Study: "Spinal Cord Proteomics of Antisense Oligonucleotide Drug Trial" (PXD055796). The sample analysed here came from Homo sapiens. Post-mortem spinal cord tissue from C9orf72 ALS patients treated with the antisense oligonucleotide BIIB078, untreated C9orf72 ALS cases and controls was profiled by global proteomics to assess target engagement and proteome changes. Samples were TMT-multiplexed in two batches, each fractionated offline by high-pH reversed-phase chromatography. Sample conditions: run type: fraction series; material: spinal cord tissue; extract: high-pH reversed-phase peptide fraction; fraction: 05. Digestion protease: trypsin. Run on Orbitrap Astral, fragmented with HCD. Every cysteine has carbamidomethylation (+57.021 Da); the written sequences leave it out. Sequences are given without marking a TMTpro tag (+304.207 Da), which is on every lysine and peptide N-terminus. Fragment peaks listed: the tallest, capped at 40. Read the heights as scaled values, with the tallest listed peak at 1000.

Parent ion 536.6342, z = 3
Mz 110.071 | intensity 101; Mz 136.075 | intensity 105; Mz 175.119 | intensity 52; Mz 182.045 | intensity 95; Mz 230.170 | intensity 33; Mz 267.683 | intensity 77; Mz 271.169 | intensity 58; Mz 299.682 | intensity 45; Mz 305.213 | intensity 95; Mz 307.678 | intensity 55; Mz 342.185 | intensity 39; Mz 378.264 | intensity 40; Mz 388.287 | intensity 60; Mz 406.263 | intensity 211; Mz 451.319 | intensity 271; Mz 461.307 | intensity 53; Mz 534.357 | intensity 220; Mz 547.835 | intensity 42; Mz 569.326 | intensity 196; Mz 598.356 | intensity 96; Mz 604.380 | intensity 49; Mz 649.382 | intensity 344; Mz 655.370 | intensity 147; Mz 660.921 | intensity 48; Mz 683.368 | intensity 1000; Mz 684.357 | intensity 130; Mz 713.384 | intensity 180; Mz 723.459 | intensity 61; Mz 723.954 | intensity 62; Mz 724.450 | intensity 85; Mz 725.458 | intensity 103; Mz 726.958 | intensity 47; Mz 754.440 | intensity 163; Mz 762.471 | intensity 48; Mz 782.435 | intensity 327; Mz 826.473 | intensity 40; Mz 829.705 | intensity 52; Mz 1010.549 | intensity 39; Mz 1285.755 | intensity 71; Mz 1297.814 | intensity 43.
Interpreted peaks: 136.075: imm. Y | 267.683: y2-CH4SO++ | 299.682: y2++ | 305.213: intact tag | 378.264: a1+ | 406.263: b1+ | 451.319: y1+ | 534.357: y2-CH4SO+ | 569.326: b2+ | 598.356: y2+ | 649.382: y3-CH4SO+ | 655.370: a3+ | 683.368: b3+ | 713.384: y3+ | 754.440: a4+ | 762.471: y4-CH4SO+ | 782.435: b4+ | 826.473: y4+ | 1010.549: b6+
Likeliest peptide: TYNVLDM[Oxidation]K 0.99
Chemical formula: C59[13C]14H120N12[15N]4O21S
Calculated mass: 1606.8886 Da
Mass error: -4.8 ppm
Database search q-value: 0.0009